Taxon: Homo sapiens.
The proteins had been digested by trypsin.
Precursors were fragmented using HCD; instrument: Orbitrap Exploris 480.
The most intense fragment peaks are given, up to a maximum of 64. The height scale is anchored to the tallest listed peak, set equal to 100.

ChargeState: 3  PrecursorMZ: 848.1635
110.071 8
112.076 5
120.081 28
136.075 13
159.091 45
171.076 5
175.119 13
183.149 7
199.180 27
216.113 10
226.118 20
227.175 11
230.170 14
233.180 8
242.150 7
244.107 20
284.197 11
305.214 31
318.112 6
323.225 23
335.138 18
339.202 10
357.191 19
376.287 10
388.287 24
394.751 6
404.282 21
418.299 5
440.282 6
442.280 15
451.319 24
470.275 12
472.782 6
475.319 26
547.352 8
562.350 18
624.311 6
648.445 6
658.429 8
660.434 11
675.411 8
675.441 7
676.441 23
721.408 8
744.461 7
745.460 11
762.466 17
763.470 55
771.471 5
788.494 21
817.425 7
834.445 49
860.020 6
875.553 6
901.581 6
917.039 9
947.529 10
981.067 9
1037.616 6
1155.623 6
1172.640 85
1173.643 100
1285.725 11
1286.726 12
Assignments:
175.119 y1
624.311 y5
834.445 y7
947.529 y8
1172.640 y10
1285.725 y11
227.175 b2
284.197 b3
470.275 b4
817.425 y7-NH3
1155.623 y10-NH3
199.180 a2
442.280 a4
339.202 int(LPQ)
357.191 int(LGW)
660.434 int(NK[+304.2071]L)
675.411 int(QNK[+304.2071])
788.494 int(IQNK[+304.2071])
120.081 F immonium
159.091 W immonium
305.214 tag ion
1173.643 y10 M+1
1286.726 y11 M+1
Proposed sequence: LLGWIQNK[+304.2071]LPQLPITNFSR
Est. probability: 0.99
Precursor mass error: -2.7 ppm; Explained intensity: 52%; Backbone bonds with an ion: 9 of 18; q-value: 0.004; Source protein: Filamin-A (FLNA, P21333); Order not shown by the fragments: I5-K8, P10-Q11, P13-I14, T15-S18